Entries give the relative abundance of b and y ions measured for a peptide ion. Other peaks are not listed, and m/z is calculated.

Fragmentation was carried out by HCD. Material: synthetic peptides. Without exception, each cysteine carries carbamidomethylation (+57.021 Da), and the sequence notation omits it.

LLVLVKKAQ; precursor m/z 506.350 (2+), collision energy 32
147.076 1.00 (y1); 218.114 0.42 (y2); 227.175 0.26 (b2)
326.244 0.09 (b3); 343.732 0.06 (y6^2); 346.208 0.09 (y3)
393.266 0.12 (y7^2); 439.328 0.02 (b4); 449.808 0.06 (y8^2)
474.303 0.12 (y4); 573.372 0.13 (y5); 686.456 0.17 (y6)
785.524 0.10 (y7)

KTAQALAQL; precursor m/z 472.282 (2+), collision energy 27
132.102 0.39 (y1); 230.150 0.02 (b2); 250.645 0.02 (b5^2)
260.160 0.20 (y2); 301.187 0.03 (b3); 307.187 0.23 (b6^2)
331.198 0.11 (y3); 342.706 0.31 (b7^2); 406.735 0.06 (b8^2)
429.246 0.08 (b4); 444.282 0.02 (y4); 500.283 0.42 (b5)
515.319 0.03 (y5); 613.367 1.00 (b6); 643.377 0.01 (y6)
684.404 0.88 (b7); 812.462 0.62 (b8)

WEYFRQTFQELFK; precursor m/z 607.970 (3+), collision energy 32
147.113 0.77 (y1); 294.181 0.92 (y2); 316.129 0.29 (b2)
407.265 0.28 (y3); 506.238 0.04 (b7^2); 536.308 0.15 (y4)
598.825 0.14 (y9^2); 664.366 0.13 (y5); 672.359 0.27 (y10^2)
753.891 1.00 (y11^2); 811.435 0.13 (y6); 818.412 0.91 (y12^2)
838.399 0.05 (b12^2); 912.483 0.06 (y7)

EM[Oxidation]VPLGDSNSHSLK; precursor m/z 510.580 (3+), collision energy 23
277.085 0.04 (b2); 376.154 0.03 (b3); 386.701 0.02 (y7^2)
472.725 0.07 (y9^2); 529.267 0.04 (y10^2); 577.794 1.00 (y11^2)
627.328 0.18 (y12^2); 944.443 0.02 (y9)

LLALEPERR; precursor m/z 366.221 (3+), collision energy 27
166.114 0.02 (y2^2); 175.119 0.06 (y1); 227.175 0.06 (b2)
279.161 0.17 (y4^2); 298.213 0.01 (b3); 331.220 0.06 (y2)
343.683 0.04 (y5^2); 400.225 0.09 (y6^2); 435.743 1.00 (y7^2)
492.285 0.41 (y8^2); 557.315 0.05 (y4); 686.358 0.01 (y5)

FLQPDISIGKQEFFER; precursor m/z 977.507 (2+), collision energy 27
175.119 0.08 (y1); 261.160 0.18 (b2); 389.218 0.15 (b3)
620.820 0.04 (y10^2); 714.382 0.04 (b6); 783.402 1.00 (y13^2)
847.431 0.16 (y14^2); 855.400 0.10 (y6); 903.973 0.05 (y15^2)
1040.516 0.23 (y8); 1153.600 0.05 (y9); 1240.632 0.23 (y10)
1353.716 0.09 (y11); 1565.796 0.66 (y13)

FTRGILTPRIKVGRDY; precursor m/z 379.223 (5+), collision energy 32
182.081 0.03 (y1); 297.108 0.02 (y2); 305.153 0.03 (y5^2)
368.549 0.05 (y9^3); 402.231 0.02 (y10^3); 453.209 0.01 (y3)
503.793 0.03 (y8^2); 510.231 0.34 (y4); 521.811 0.05 (b9^2)
552.320 1.00 (y9^2); 575.330 0.03 (b5); 578.353 0.02 (b10^2)
602.844 0.31 (y10^2); 609.299 0.10 (y5); 642.401 0.02 (b11^2)
659.385 0.11 (y11^2); 688.414 0.01 (b6); 737.394 0.02 (y6)
850.478 0.02 (y7)

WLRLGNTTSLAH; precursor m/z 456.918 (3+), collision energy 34
156.077 1.00 (y1); 227.114 0.33 (y2); 300.171 0.01 (b2)
340.198 0.07 (y3); 427.230 0.19 (y4); 456.272 0.03 (b3)
528.278 0.09 (y5); 535.291 0.04 (y10^2); 591.833 0.11 (y11^2)
626.377 0.05 (b5); 629.325 0.02 (y6); 740.420 0.11 (b6)
841.468 0.02 (b7)